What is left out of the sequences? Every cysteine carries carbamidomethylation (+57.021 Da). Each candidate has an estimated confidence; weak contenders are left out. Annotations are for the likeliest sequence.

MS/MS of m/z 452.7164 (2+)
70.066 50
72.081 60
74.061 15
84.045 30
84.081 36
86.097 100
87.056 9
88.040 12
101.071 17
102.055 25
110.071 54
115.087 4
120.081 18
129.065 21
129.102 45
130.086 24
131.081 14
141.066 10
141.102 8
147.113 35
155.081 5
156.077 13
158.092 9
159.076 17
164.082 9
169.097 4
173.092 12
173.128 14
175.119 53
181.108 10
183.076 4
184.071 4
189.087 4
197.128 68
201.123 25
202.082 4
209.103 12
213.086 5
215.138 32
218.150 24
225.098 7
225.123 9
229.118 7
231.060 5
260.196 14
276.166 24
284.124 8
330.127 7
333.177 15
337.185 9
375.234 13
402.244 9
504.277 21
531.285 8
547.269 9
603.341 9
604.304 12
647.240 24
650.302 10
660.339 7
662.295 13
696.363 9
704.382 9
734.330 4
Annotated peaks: y1 +K at 147.11, y2 +A at 218.15, y3 +D at 333.18, y5 +DV at 547.27, y6 +D at 662.30, y1-H2O at 129.10, y1-NH3 at 130.09, y2-NH3 at 201.12, b2-H2O at 225.12, a1 at 102.06, a2 at 215.14, int DDV at 330.13, imm. V at 72.08, imm. E-H2O at 84.05, imm. K-NH3 at 84.08, imm. L/I at 86.10, imm. D at 88.04
Peptide call: EIDDVDAK
Estimated probability: 50%
Other possibilities: ELDDVDAK (50%)

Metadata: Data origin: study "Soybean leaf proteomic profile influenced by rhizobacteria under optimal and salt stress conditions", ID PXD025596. Derived from Glycine max. Sample details: material: leaf; setting: growth chamber, vermiculite; time: 28 days after planting. For digestion, trypsin was used. Run on Q Exactive HF.